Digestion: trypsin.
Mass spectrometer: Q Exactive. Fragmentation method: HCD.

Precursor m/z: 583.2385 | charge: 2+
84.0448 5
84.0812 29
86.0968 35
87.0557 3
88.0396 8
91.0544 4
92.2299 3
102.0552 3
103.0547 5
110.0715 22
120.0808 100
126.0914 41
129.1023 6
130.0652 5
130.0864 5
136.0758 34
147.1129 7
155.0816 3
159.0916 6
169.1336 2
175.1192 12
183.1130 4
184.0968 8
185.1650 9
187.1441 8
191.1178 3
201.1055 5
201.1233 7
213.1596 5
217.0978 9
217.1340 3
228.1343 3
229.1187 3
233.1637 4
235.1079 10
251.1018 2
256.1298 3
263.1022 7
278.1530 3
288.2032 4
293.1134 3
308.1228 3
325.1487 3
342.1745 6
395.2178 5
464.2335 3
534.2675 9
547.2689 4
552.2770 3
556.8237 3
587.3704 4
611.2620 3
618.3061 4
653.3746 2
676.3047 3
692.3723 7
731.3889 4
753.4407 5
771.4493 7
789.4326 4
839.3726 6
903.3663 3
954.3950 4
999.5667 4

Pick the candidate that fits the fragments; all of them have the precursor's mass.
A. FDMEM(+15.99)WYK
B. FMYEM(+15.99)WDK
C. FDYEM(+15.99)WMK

C fits best. Count the b and y ions that match: 3 for A, 1 for B and 6 for C.

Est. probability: 0.99
Fragment assignments: imm(F) (120.0808); imm(Y) (136.0758); imm(K-NH3) (84.0812); a2 (235.1079); imm(D) (88.0396); y1 (147.1129); b2 (263.1022); y1-H2O (129.1023); imm(W) (159.0916); y6-CH4SO (839.3726); imm(E-H2O) (84.0448); y1-NH3 (130.0864); y7-CH4SO (954.3950); y4-CH4SO (547.2689); imm(E) (102.0552); y4 (611.2620); y6 (903.3663); y3 (464.2335); y2 (278.1530)